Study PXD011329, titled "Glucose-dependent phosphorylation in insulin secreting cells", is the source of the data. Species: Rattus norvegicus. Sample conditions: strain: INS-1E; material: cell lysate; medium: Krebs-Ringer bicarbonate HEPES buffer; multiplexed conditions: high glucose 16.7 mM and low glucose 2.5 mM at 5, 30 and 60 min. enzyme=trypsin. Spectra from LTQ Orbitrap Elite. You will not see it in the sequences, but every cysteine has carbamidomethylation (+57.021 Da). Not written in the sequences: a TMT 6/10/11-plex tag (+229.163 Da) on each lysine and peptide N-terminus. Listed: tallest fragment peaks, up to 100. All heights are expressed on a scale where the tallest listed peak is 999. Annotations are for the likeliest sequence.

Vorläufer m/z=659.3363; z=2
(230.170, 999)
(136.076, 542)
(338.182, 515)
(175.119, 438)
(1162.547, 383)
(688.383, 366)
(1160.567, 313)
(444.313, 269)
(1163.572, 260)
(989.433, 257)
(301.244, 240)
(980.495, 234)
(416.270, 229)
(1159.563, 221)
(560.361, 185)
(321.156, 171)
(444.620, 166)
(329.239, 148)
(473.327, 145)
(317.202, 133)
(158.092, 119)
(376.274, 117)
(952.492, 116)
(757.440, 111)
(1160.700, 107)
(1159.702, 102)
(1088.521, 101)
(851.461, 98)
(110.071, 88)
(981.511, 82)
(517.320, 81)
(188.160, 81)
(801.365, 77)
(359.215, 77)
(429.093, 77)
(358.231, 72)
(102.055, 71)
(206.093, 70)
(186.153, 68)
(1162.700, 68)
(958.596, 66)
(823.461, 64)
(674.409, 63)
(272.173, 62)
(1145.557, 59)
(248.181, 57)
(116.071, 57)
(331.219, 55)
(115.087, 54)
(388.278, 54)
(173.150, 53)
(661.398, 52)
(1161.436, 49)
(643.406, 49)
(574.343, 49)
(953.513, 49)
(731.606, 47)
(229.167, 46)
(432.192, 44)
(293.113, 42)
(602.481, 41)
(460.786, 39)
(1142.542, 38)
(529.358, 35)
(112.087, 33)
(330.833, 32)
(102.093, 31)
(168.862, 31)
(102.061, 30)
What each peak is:
102.055,imm(E)
112.087,imm(R-17)
136.076,imm(Y)
158.092,y1-17
175.119,y1
230.170,tag ion
301.244,a1
321.156,y2-17
329.239,b1
338.182,y2
388.278,a2
416.270,b2
517.320,b3
574.343,b4
688.383,b5
952.492,a7
980.495,b7
989.433,y8
First choice: VSTGNYEYR, probability 99%
PTMs: only the fixed ones
Intensity explained: 50%
Backbone bonds with an ion: 7 of 8
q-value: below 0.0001
Taxon: Rattus norvegicus
Observed mass: 1316.658 Da